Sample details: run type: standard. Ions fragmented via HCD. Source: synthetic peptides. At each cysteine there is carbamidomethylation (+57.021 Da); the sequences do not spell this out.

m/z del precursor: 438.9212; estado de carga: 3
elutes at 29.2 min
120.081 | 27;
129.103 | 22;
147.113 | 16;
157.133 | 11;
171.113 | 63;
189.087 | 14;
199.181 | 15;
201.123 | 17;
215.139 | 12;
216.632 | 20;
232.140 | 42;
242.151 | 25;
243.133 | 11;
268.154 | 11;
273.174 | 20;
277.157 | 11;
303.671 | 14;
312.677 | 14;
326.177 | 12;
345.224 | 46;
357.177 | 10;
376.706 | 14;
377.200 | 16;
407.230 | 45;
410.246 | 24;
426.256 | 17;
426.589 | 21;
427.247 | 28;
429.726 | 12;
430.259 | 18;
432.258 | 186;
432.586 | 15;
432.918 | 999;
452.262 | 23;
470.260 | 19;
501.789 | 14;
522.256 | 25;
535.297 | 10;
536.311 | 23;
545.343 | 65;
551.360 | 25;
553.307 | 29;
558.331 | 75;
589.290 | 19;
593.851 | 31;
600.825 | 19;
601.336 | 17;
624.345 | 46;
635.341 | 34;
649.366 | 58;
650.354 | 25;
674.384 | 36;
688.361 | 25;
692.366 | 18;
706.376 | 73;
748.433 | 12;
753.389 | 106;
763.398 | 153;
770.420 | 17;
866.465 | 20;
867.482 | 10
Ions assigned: 232.14 y2 +GR; 345.22 y3 +L; 432.26 y4 +S; 216.63 y4++; 545.34 y5 +L; 273.17 y5++; 674.38 y6 +E; 501.79 y9++ +RTA; 558.33 y10++ +L; 593.85 y11++ +A; 770.42 b7; 452.26 b4-NH3; 553.31 b5-NH3; 277.16 b5-NH3++; 624.35 b6-NH3; 312.68 b6-NH3++; 753.39 b7-NH3; 376.71 b7-H2O++; 377.20 b7-NH3++; 432.92 parent-H2O+++; 171.11 LG internal; 201.12 LS internal; 215.14 EL-CO internal; 243.13 EL internal
Peptide matches:
  QALRTAELSLGR	secure
Mods: none
Chemical formula: C55H99N19O18
Theoretical neutral mass: 1313.7415 Da
Share of listed intensity explained: 67%
Bond coverage: 8 of 11
Measured neutral mass: 1313.742 Da
Residues whose order the peaks leave open: R4-A6, G11-R12